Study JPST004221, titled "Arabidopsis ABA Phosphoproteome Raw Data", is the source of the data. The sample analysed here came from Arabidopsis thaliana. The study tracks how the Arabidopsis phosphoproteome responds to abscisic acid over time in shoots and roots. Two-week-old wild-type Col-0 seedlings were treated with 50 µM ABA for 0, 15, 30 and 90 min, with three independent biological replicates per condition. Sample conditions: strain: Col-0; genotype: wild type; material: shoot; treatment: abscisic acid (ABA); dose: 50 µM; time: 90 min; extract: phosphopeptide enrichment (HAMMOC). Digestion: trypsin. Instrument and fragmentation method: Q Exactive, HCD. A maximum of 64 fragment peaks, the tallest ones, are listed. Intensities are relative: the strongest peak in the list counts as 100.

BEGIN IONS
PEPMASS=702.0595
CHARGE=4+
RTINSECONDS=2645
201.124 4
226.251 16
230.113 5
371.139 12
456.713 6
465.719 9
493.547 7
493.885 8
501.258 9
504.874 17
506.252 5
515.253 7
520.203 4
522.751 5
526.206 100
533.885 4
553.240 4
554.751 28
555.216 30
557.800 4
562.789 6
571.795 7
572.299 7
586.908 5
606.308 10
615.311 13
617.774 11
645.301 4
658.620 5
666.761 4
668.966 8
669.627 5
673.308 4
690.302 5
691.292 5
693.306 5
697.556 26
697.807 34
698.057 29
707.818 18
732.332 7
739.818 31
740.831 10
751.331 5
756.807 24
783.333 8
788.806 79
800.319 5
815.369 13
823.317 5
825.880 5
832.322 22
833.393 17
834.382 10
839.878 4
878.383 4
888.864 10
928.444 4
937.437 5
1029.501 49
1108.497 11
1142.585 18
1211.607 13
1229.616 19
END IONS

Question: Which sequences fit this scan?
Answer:
#1 TATSFHSTPVLSPM[Oxidation]GS[Phospho]PPHSHSSM[Oxidation]GR (high)

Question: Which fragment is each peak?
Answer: y5 (553.240), y6 (690.302), y10 (1108.497), y10^2 (554.751), y12^2 (666.761), y14^2 (788.806), y14^3 (526.206), y15^2 (832.322), y15^3 (555.216), y16^2 (888.864), y24^3 (878.383), b6 (645.301), b7 (732.332), b9^2 (465.719), b10 (1029.501), b10^2 (515.253), b11 (1142.585), b11^2 (571.795), b12 (1229.616), b12^2 (615.311), y10-CH4SO^2 (522.751), y12-H3PO4^2 (617.774), y13-H3PO4^2 (691.292), y14-H3PO4^2 (739.818), y14-CH4SO^2 (756.807), y15-H3PO4^2 (783.333), y15-CH4SO^2 (800.319), y15-H2O^2 (823.317), y16-H3PO4^2 (839.878), b8-H2O (815.369), b9-H2O^2 (456.713), b10-H2O^2 (506.252), b11-H2O^2 (562.789), b12-H2O (1211.607), b12-H2O^2 (606.308), parent-H2O^4 (697.556), parent-NH3^4 (697.807), internal LS (201.124), b11^2 isotope (572.299), parent-NH3^4 isotope (698.057)

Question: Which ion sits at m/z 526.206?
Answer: The peak at m/z 526.206 comes from y14^3, that is, the last 14 residues (PMGSPPHSHSSMGR), charge 3+.

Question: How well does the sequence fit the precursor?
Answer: Calculated m/z 702.0585 implies an error of +1.5 ppm.